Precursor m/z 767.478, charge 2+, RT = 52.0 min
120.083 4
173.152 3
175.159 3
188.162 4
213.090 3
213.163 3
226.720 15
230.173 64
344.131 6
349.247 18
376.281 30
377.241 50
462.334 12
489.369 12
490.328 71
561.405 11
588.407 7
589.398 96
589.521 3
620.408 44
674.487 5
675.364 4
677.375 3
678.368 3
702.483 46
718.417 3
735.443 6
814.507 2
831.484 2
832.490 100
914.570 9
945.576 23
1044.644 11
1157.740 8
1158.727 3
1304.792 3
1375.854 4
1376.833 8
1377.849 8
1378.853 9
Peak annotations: 376.281 is y1 +K[TMT6plex] | 489.369 is y2 +L | 620.408 is y3 +M | 735.443 is y4 +D | 832.490 is y5 +P | 945.576 is y6 +I | 1044.644 is y7 +V | 1157.740 is y8 +L | 377.241 is b1 +[TMT6plex]-F | 490.328 is b2 +L | 589.398 is b3 +V | 702.483 is b4 +I | 914.570 is b6 +PD | 718.417 is y4-NH3 | 349.247 is a1 | 462.334 is a2 | 561.405 is a3 | 674.487 is a4 | 213.090 is internal PD | 213.163 is internal LV | 344.131 is internal PDM | 120.083 is F immonium | 230.173 is whole tag | 1158.727 is y8 isotope
Best match: [TMT6plex]-FLVIPDMLK[TMT6plex]
Probability correct: 0.90
PTMs: a TMT 6/10/11-plex tag on the N-terminus and a TMT 6/10/11-plex tag on K9
Chemical formula: C68[13C]8H126N12[15N]2O16S
Share of listed intensity explained: 89%
Bonds covered: 8 of 8
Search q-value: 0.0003

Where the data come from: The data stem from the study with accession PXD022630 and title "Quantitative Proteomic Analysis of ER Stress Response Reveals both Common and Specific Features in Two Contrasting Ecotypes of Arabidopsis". Organism(s): Arabidopsis thaliana. Sample conditions: material: whole seedlings. Enzyme: trypsin. Acquisition: HCD on Q Exactive.